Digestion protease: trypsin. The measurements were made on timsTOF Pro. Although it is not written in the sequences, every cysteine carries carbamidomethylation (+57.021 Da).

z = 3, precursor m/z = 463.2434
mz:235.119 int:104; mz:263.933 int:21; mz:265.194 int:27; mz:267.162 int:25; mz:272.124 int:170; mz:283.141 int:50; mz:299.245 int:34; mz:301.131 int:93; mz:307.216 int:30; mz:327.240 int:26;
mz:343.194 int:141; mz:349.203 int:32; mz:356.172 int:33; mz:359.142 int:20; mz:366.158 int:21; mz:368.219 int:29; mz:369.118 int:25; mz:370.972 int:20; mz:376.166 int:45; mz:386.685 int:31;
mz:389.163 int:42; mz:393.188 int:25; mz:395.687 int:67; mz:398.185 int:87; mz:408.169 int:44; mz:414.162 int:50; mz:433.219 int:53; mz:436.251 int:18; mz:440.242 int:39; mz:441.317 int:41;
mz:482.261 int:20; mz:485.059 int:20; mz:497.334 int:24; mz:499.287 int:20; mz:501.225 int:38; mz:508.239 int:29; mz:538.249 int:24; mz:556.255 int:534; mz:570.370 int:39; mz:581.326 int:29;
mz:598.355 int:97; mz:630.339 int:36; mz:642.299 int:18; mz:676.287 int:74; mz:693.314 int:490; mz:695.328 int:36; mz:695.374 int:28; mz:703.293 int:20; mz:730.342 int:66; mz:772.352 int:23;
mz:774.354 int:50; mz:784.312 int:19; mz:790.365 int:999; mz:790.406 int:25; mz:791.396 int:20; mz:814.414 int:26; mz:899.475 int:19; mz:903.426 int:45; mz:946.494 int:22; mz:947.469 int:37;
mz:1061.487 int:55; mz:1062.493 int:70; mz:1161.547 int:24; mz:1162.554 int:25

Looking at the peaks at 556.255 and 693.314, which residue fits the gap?
The gap is 137.059, which matches histidine (H), residue mass 137.059.

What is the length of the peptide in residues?
Length: 12 residues.

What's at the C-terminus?
Arginine [R].

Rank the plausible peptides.
#1 KVVDGVPHYMSR (0.99)

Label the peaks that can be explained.
235.119 -> internal PH; 272.124 -> internal VDG; 299.245 -> a3; 301.131 -> internal HY; 327.240 -> b3; 376.166 -> y3-17; 386.685 -> y6-18^2+; 393.188 -> y3; 395.687 -> y6^2+; 398.185 -> internal PHY; 482.261 -> b5-17; 499.287 -> b5; 538.249 -> y4-18; 556.255 -> y4; 581.326 -> b6-17; 598.355 -> b6; 676.287 -> y5-17; 693.314 -> y5; 772.352 -> y6-18; 790.365 -> y6; 1061.487 -> y9; 1062.493 -> y9 M+1